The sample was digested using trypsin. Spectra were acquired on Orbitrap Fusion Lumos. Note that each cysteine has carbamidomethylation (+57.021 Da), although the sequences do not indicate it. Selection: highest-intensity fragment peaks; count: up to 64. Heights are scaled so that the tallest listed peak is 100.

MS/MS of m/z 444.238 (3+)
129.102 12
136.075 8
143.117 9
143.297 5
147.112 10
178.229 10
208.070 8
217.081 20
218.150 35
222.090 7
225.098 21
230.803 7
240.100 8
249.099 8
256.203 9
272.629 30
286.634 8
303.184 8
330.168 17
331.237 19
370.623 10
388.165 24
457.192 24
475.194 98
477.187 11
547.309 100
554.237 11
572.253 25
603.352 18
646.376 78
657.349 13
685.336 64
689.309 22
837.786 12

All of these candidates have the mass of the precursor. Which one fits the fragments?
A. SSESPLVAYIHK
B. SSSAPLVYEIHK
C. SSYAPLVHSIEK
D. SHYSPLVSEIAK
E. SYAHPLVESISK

(D)
Matching b and y ions: 1 for A, 1 for B, 1 for C, 10 for D and 1 for E.

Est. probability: 99%
Peaks accounted for: y1-18 (129.102), Imm-Y (136.075), y1 (147.112), int(SE) (217.081), y2 (218.150), b2 (225.098), int(SEI) (330.168), y3 (331.237), b3 (388.165), b4-18 (457.192), b4 (475.194), y5 (547.309), b5-18 (554.237), b5 (572.253), y6 (646.376), b6 (685.336)